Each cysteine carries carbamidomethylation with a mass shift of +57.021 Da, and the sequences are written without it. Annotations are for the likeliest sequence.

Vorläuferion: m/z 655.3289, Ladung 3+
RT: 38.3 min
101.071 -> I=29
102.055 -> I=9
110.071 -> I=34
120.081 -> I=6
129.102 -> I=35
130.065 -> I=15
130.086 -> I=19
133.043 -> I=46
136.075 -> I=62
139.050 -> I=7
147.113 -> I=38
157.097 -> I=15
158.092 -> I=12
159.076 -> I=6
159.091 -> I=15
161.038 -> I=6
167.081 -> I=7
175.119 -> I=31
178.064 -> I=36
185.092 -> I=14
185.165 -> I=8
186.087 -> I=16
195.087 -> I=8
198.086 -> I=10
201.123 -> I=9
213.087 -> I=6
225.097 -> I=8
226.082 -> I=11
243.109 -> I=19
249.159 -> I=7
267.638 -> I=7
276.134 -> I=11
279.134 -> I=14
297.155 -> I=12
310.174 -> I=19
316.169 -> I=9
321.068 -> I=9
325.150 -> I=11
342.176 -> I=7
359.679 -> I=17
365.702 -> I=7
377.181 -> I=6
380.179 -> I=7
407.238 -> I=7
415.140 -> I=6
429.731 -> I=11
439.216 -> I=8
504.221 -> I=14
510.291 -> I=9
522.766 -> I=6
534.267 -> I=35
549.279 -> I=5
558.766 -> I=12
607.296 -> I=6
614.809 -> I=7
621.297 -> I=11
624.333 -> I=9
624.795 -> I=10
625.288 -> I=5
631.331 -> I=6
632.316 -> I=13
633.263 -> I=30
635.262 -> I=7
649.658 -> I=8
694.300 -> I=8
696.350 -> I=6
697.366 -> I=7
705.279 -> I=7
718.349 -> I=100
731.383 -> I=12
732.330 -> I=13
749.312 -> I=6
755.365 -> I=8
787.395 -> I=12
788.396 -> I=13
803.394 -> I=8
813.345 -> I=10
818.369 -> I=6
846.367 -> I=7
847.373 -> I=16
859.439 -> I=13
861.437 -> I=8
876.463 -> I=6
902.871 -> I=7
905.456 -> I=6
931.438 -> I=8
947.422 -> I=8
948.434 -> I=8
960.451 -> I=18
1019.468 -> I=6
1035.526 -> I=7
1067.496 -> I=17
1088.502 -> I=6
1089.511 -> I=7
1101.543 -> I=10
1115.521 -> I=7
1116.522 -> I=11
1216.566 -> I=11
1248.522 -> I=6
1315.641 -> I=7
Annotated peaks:
175.119	y1 +R
534.267	y4 +PFD
267.638	y4++
621.297	y5 +S
718.349	y6 +P
359.679	y6++
960.451	y9 +GGQ
1088.502	y10 +Q
1216.566	y11 +Q
1315.641	y12 +V
755.365	y14++ +GH
861.437	y16++ +VL
243.109	b2 +QN
342.176	b3 +V
876.463	b8
158.092	y1-NH3
803.394	y15-NH3++
225.097	b2-H2O
226.082	b2-NH3
325.150	b3-NH3
631.331	b6-H2O
632.316	b6-NH3
316.169	b6-H2O++
731.383	b7-NH3
365.702	b7-H2O++
859.439	b8-NH3
429.731	b8-H2O++
522.766	b10-NH3++
1101.543	b11-NH3
614.809	b12-H2O++
101.071	a1
649.658	p-NH3+++
407.238	int(VLGH)
110.071	immonium H
120.081	immonium F
1089.511	y10 13C
Top hit: QNVLGHVQQGGQPSPFDR, probability 0.99
PTMs: none
Theoretical neutral mass: 1962.9660 Da
Precursor error: -0.6 ppm
Matched intensity: 40%
Bond coverage: 11 of 17
Protein match: ATP-dependent 6-phosphofructokinase (LOC116304680, A0A6P8ITH9)

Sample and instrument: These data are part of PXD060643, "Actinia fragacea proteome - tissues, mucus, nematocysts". The sample is from Actinia fragacea. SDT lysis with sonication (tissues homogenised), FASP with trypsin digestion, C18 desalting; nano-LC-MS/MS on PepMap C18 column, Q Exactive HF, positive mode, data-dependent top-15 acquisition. The proteins had been digested by trypsin. The peptides were measured on Q Exactive HF.